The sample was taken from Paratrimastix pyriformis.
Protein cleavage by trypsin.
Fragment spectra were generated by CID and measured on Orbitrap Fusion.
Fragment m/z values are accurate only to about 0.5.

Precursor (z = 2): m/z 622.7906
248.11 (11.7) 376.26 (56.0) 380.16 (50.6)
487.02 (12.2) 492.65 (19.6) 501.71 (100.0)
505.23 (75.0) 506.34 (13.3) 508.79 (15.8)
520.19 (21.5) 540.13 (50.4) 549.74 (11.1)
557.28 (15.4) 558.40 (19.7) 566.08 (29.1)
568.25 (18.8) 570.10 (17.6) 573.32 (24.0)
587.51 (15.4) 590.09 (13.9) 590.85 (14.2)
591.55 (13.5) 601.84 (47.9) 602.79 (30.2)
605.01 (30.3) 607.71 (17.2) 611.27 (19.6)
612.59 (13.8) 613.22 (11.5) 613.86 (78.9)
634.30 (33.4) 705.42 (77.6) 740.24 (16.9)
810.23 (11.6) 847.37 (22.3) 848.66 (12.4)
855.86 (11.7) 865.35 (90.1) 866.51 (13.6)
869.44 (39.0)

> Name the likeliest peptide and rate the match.
[+42.0106]-AEHC[+57.0215]AEEK[+229.1629]
Confidence: 99%

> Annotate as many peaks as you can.
y1 376.26
b3 380.16
y6 2+ 501.71
y2 505.23
y2 13C 506.34
b4 540.13
b5 611.27
precursor-H2O 2+ 613.86
y3 634.30
y4 705.42
b6 740.24
y5-H2O 847.37
y5 865.35
y5 13C 866.51

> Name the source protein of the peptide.
Ammonium transporter Rh type B (PAPYR_852, A0ABQ8UUN7), residues 2 to 9.

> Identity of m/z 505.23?
At m/z 505.23 the ion is y2, which denotes the last 2 residues (EK), charge 1+.

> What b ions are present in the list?
b3, b4, b5 and b6.